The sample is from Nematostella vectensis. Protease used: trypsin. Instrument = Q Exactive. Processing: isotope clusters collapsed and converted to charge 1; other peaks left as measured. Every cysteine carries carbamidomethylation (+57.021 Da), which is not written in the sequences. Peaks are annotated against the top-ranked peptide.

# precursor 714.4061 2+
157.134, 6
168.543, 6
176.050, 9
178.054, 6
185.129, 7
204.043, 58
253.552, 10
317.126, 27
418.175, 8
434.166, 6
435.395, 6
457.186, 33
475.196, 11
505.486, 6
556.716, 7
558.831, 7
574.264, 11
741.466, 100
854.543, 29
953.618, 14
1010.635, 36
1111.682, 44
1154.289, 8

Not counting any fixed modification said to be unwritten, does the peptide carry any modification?
Yes, namely carbamylation on the N-terminus.

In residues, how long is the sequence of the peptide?
Residue count: 13.

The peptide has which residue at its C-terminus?
R, arginine.

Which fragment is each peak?
y7 = 741.466 | y8 = 854.543 | y9 = 953.618 | y10 = 1010.635 | y11 = 1111.682 | b1 = 204.043 | b2 = 317.126 | b3 = 418.175 | b4 = 475.196 | b5 = 574.264 | b4-18 = 457.186 | a1 = 176.050 | int LA-28 = 157.134 | int LA = 185.129

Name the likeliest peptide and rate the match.
[Carbamyl]-CITGVLPTLAALR, 90%

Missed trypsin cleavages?
No.

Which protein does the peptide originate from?
Vitellogenin (NEMVEDRAFT_v1g205229, A7S177), residues 1079 to 1091.

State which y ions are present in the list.
y7, y8, y9, y10 and y11.